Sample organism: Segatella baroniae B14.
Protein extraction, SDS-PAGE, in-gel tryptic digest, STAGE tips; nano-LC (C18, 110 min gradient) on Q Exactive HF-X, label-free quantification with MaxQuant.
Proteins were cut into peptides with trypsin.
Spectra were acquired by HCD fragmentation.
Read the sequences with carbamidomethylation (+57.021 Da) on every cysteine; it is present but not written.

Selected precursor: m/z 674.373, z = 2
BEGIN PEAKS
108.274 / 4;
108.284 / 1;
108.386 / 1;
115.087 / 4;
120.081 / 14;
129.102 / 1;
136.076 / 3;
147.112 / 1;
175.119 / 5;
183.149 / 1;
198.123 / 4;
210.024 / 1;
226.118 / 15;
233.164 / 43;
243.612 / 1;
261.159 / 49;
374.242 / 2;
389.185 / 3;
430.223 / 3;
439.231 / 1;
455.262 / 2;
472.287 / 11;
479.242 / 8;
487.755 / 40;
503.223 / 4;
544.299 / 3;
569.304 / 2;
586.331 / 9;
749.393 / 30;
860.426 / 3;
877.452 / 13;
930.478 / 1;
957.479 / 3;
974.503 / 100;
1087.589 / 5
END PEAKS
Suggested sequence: LFIPQYNPTVR 0.99
Modified residues: none; Monoisotopic mass: 1346.7347 Da; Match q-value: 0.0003; Organism: Segatella baroniae; Order not shown by the fragments: L1-F2, P8-V10
Fragment ions:
120.081,imm F
136.076,imm Y
175.119,y1
198.123,internal PQ-CO
226.118,internal PQ
233.164,a2
261.159,b2
374.242,b3
389.185,internal PQY
430.223,y7-H2O 2+
439.231,y7 2+
455.262,y4-NH3
472.287,y4
479.242,y8-NH3 2+
487.755,y8 2+
503.223,internal PQYN
544.299,y9 2+
569.304,y5-NH3
586.331,y5
749.393,y6
860.426,y7-NH3
877.452,y7
957.479,y8-NH3
974.503,y8
1087.589,y9